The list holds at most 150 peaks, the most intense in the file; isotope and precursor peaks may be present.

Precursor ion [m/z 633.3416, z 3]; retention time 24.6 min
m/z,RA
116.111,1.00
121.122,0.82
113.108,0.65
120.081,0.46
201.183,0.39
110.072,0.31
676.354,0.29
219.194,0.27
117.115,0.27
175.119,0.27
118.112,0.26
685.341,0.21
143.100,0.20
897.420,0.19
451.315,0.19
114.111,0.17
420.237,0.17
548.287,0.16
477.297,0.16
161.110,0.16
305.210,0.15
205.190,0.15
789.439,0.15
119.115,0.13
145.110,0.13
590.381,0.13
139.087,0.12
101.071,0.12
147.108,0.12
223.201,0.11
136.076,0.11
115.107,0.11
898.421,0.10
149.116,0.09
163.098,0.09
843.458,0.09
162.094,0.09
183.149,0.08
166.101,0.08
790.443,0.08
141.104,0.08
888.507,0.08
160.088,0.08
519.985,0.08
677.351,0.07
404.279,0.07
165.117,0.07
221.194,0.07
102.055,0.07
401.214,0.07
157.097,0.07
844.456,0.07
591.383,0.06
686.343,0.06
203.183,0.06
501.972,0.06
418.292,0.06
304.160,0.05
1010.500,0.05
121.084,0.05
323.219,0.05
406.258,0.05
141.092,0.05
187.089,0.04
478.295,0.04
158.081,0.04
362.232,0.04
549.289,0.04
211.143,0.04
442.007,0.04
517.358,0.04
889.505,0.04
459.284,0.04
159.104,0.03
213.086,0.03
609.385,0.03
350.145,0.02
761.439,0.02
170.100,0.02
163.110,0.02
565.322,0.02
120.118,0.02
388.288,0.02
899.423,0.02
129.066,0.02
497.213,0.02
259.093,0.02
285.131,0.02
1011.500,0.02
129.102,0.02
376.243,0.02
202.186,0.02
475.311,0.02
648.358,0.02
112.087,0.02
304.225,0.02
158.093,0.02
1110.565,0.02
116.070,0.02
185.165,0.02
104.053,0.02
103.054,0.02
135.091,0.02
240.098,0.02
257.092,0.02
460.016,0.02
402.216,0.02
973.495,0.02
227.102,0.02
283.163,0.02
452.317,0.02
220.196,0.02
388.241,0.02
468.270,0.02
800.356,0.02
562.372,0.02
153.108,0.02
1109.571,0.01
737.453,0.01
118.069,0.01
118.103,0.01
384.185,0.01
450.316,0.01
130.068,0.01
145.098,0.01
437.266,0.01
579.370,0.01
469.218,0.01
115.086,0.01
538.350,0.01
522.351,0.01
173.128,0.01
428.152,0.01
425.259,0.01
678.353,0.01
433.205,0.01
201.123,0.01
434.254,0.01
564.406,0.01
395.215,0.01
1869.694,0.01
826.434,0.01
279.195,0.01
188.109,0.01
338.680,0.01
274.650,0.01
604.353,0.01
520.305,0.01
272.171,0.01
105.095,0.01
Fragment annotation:
mz,ion
101.071,Imm-Q
102.055,Imm-E
110.072,Imm-H
112.087,Imm-R-NH3
113.108,reporter ion
114.111,reporter ion
115.107,reporter ion
116.111,reporter ion
117.115,reporter ion
118.103,reporter ion
118.112,reporter ion
119.115,reporter ion
120.118,reporter ion
121.122,reporter ion
158.093,y1-NH3
175.119,y1
304.160,y2
305.210,intact tag
350.145,int(PDH)
384.185,y3-NH3
401.214,y3
402.216,y3 isotope
420.237,b1
497.213,int(PDHF)
520.305,a2
548.287,y4
549.289,y4 isotope
648.358,a3
676.354,b3
677.351,b3 isotope
678.353,b3 2nd isotope
685.341,y5
686.343,y5 isotope
761.439,a4
789.439,b4
790.443,b4 isotope
800.356,y6
888.507,b5
889.505,b5 isotope
897.420,y7
898.421,y7 isotope
899.423,y7 2nd isotope
1010.500,y8
1011.500,y8 isotope
1109.571,y9
1110.565,y9 isotope
Likeliest peptide: [iTRAQ8plex]-DQQLVLPDHFPER
Estimated confidence: very high, 99%
PTMs: an iTRAQ 8-plex tag on the N-terminus
Formula: C78[13C]7H132N23[15N]O25
Calculated monoisotopic mass: 1897.0001 Da
Precursor error: +1.5 ppm
Matched intensity: 54%
Bond coverage: 11 of 12
Organism: Acanthochromis polyacanthus
Measured neutral mass: 1897.003 Da
Residues the ladder does not order: none

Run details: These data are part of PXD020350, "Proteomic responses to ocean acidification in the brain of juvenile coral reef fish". Organism: Acanthochromis polyacanthus. Conditions of this sample: material: whole brain; time: juvenile, 5 weeks old; extract: protein, tryptic peptides, SCX fractionated; mixed channels: control and elevated CO2 (short-term, long-term, inter-generational) for sensitive and tolerant parental phenotypes. The digest was prepared with trypsin. The peptides were measured on Q Exactive HF.